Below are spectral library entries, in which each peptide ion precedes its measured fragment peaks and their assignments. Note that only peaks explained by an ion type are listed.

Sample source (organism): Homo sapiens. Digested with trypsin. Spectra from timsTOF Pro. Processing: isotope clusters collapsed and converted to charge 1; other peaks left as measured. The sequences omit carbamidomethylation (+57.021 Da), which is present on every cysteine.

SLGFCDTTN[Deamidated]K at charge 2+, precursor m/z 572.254
405.211	6	b4
579.262	20	y5
680.269	5	b6
739.293	51	y6
886.362	9	y7
925.373	5	y8-H2O
943.384	100	y8
How sure: 85%

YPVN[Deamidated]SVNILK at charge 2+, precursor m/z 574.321
233.127	14	a2
414.234	9	int(SVNI)
487.325	21	y4
492.792	30	y9^2+
586.395	11	y5
661.317	21	b6
673.426	28	y6
775.368	24	b7
788.453	100	y7
887.521	80	y8
984.568	8	y9
1147.637	99	precursor
How sure: 99%